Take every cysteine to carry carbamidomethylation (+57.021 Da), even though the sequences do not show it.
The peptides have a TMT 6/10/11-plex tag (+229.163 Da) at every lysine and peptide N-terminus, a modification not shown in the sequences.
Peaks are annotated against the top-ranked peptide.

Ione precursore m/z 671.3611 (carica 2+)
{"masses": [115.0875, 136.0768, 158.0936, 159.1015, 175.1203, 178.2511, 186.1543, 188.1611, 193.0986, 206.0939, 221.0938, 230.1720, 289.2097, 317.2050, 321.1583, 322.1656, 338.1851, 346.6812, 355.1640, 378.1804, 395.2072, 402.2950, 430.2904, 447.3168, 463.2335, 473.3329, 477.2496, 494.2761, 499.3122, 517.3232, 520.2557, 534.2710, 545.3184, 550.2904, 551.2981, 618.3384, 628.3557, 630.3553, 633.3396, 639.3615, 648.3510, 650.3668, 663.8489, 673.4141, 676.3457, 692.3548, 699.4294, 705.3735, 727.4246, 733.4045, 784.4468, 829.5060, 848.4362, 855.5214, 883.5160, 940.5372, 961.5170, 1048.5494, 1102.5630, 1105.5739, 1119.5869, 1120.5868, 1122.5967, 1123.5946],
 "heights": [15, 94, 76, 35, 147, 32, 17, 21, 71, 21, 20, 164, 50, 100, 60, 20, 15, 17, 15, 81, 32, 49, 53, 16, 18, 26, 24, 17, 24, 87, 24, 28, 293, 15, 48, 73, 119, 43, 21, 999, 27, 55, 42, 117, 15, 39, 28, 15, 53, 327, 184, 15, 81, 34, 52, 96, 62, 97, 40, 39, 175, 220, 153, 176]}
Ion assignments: 175.1203 -> y1 +R, 338.1851 -> y2 +Y, 395.2072 -> y3 +G, 494.2761 -> y4 +V, 551.2981 -> y5 +G, 650.3668 -> y6 +V, 317.2050 -> b1 +S, 430.2904 -> b2 +L, 545.3184 -> b3 +D, 692.3548 -> b4 +M(+15.99), 158.0936 -> y1-NH3, 321.1583 -> y2-NH3, 378.1804 -> y3-NH3, 477.2496 -> y4-NH3, 534.2710 -> y5-NH3, 633.3396 -> y6-NH3, 733.4045 -> y7-CH4SO, 848.4362 -> y8-CH4SO, 961.5170 -> y9-CH4SO, 628.3557 -> b4-CH4SO, 727.4246 -> b5-CH4SO, 784.4468 -> b6-CH4SO, 883.5160 -> b7-CH4SO, 940.5372 -> b8-CH4SO, 289.2097 -> a1, 402.2950 -> a2, 517.3232 -> a3, 639.3615 -> precursor-CH4SO^2, 136.0768 -> imm. Y, 230.1720 -> intact tag
Interpretation: SLDM(+15.99)VGVGYR - firm, 99%
Chemical formula: C55[13C]4H97N14[15N]O18S
Precursor error: +8.6 ppm
Bond coverage: 9 of 9
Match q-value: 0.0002
Protein: Large ribosomal subunit protein uL6 (rplF, B8G1Y1)
Order not shown by the fragments: none

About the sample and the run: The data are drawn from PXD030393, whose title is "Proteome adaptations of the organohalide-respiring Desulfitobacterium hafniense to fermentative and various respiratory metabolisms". Taxonomy: Desulfitobacterium hafniense DCB-2. Sample conditions: strain: DCB-2; material: cells; extract: OFF-Gel peptide fraction; fraction: 02. The digest was prepared with trypsin. MS2 spectra: HCD, acquired on Orbitrap Fusion Lumos.